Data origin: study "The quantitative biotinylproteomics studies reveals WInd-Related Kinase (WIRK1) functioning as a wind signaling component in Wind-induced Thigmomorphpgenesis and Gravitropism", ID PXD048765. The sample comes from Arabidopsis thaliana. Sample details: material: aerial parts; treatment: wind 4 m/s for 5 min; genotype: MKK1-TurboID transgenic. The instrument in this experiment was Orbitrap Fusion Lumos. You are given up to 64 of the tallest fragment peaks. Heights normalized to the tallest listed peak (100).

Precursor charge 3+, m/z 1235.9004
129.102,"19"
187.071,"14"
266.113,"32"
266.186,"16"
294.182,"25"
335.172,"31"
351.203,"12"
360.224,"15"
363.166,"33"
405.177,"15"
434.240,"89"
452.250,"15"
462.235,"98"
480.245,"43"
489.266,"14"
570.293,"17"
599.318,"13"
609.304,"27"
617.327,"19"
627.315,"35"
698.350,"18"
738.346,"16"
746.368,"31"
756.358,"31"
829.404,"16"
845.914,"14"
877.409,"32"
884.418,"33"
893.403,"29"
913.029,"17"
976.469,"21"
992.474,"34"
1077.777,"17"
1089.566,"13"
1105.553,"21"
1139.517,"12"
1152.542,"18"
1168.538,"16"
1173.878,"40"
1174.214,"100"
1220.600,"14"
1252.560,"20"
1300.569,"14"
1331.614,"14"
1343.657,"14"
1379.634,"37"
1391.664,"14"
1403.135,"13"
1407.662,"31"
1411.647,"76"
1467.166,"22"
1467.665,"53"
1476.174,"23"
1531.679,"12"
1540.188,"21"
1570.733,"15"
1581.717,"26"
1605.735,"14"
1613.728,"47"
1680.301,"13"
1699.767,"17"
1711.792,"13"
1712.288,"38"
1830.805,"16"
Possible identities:
  EGPPVFEQPEMTYEKLMEYGNMLVM[Oxidation]EQENVK (50%)
  EGPPVFEQPEMTYEKLMEYGNM[Oxidation]LVMEQENVK (45%)
Taxon: Arabidopsis thaliana | Precursor neutral mass: 3704.679 Da
Assigned peaks under the best match: {"y29+++ M+1": 1174.214, "b5-H2O": 462.235, "y23++": 1411.647, "y24-NH3++ M+1": 1467.665, "y26++": 1613.728, "b5": 480.245, "y29+++": 1173.878, "y28++ M+1": 1712.288, "y23-CH4SO++": 1379.634, "b6": 627.315, "y8": 992.474, "b8": 884.418, "b4-H2O": 363.166, "b3-H2O": 266.113, "y12": 1407.662, "y6": 746.368, "b7": 756.358, "y7": 893.403, "b6-H2O": 609.304, "y26-CH4SO++": 1581.717, "int. PPV": 294.182, "y24-NH3++": 1467.166, "y9": 1105.553, "y25++": 1540.188, "y5": 617.327, "y1-H2O": 129.102, "int. PPVFEQ": 698.350, "int. PPVFE": 570.293, "y14": 1699.767, "y7-CH4SO": 829.404, "b7-H2O": 738.346, "y15": 1830.805, "y3": 360.224, "a5": 452.250, "y13": 1570.733, "int. FEQ": 405.177, "b2": 187.071, "y4": 489.266, "y12-CH4SO": 1343.657, "y28++": 1711.792, "y5-H2O": 599.318, "y23-NH3++": 1403.135, "y25-NH3++": 1531.679, "int. GPPV": 351.203}